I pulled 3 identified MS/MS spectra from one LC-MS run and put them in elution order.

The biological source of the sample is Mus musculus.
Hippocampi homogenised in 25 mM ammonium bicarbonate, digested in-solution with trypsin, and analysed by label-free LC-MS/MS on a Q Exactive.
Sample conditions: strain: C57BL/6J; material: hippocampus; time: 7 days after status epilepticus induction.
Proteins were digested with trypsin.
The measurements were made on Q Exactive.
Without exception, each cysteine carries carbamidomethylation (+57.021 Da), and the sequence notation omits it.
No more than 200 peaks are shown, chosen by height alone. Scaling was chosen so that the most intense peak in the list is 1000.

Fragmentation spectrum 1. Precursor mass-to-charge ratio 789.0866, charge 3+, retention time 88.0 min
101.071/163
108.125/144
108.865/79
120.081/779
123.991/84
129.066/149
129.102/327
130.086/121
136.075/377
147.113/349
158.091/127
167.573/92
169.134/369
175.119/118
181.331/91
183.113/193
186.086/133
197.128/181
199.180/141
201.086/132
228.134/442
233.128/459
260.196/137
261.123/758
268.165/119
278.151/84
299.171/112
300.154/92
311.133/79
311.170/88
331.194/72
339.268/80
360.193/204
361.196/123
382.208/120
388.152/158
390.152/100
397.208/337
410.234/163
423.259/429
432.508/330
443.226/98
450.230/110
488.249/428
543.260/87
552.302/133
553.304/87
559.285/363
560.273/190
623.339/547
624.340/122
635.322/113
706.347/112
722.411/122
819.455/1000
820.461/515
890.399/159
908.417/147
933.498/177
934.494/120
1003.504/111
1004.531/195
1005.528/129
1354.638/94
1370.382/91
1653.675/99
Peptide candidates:
1) GAVPYVQAFDSLLANPVAEYLK [confident, 99%]
Monoisotopic mass: 2364.2365 Da
Precursor mass error: +0.6 ppm
Cleavages seen: 11 of 21
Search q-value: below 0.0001
Source protein: Adenylyl cyclase-associated protein 1 (Cap1, P40124)
Protein positions: 38-59
Measured neutral mass: 2364.238 Da
Fragment annotation:
- 819.455: y7
- 120.081: Imm-F
- 261.123: internal PY
- 623.339: y5
- 820.461: y7 iso1
- 233.128: internal PY-CO
- 228.134: b3
- 423.259: y3
- 488.249: b5
- 136.075: Imm-Y
- 169.134: internal VP-CO
- 559.285: internal PYVQA
- 147.113: y1
- 397.208: internal PVAE
- 129.102: y1-H2O
- 360.193: internal VPY
- 1004.531: y9
- 560.273: internal PVAEY
- 197.128: internal VP
- 101.071: a2
- 410.234: y7 2+
- 129.066: b2
- 260.196: y2
- 552.302: y4
- 186.086: internal AN
- 201.086: internal AE
- 1005.528: y9 iso1
- 158.091: internal AN-CO
- 624.340: y5 iso1
- 722.411: y6
- 130.086: y1-NH3
- 382.208: internal ANPV
- 268.165: internal AVP
- 299.171: internal VQA
- 300.154: internal VAE
- 311.170: internal NPV
- 553.304: y4 iso1

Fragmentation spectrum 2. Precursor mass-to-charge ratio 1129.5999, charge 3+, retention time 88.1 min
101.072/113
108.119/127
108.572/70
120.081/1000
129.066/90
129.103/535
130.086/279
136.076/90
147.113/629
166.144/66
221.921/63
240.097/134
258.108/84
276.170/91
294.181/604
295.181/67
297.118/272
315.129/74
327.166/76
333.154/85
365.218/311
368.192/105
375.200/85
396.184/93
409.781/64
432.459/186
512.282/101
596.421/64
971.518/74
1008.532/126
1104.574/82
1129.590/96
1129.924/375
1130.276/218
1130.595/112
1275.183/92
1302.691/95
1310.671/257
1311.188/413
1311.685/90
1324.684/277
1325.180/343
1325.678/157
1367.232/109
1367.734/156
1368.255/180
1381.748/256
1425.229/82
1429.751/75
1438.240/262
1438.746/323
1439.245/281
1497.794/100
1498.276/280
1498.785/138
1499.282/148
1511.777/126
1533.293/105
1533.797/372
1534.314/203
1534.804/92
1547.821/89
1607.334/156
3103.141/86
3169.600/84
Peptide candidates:
1) EQGVLSFWRGNLANVIRYFPTQALNFAFK [fairly confident, 90%]
Monoisotopic mass: 3385.7724 Da
Precursor mass error: +1.6 ppm
Cleavages seen: 7 of 28
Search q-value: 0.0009
Source protein: ADP/ATP translocase 2 (Slc25a5, P51881)
Protein positions: 64-92
Measured neutral mass: 3385.778 Da
Fragment annotation:
- 120.081: Imm-F
- 147.113: y1
- 294.181: y2
- 129.103: y1-H2O
- 1129.924: p 3+ iso1
- 1325.180: b23 2+ iso1
- 1438.746: b25 2+ iso1
- 365.218: y3
- 1439.245: b25 2+ iso2
- 130.086: y1-NH3
- 1324.684: b23 2+
- 297.118: b3-H2O
- 1438.240: b25 2+
- 1325.678: b23 2+ iso2
- 240.097: b2-H2O
- 1511.777: b26 2+
- 101.072: Imm-Q
- 512.282: y4
- 1129.590: p 3+
- 396.184: b4-H2O
- 276.170: y2-H2O
- 136.076: Imm-Y
- 333.154: internal NFA
- 375.200: internal LNF
- 258.108: b2
- 327.166: internal PTQ
- 1429.751: b25-NH3 2+
- 315.129: b3

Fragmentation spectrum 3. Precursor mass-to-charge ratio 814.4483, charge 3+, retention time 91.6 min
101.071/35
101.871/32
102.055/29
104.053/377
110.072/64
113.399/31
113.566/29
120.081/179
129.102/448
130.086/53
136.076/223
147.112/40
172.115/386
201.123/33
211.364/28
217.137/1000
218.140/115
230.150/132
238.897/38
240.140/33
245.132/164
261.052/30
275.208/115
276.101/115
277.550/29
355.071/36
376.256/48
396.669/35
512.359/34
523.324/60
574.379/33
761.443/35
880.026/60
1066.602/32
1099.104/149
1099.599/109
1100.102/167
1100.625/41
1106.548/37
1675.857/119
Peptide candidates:
1) MISGMYLGEIVRNILIDFTKK [fairly confident, 90%]
Monoisotopic mass: 2440.3222 Da
Precursor mass error: +0.4 ppm
Cleavages seen: 6 of 20
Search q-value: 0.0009
Source protein: Hexokinase-1 (Hk1, P17710)
Protein positions: 800-820
Measured neutral mass: 2440.323 Da
Fragment annotation:
- 217.137: a2
- 129.102: y1-H2O
- 104.053: Imm-M
- 136.076: Imm-Y
- 120.081: Imm-F
- 1100.102: y19 2+ iso2
- 245.132: b2
- 1099.104: y19 2+
- 230.150: internal TK
- 275.208: y2
- 276.101: internal SGM
- 218.140: a2 iso1
- 1099.599: y19 2+ iso1
- 880.026: y15 2+
- 523.324: y4
- 130.086: y1-NH3
- 376.256: y3
- 147.112: y1
- 201.123: internal IS
- 102.055: Imm-E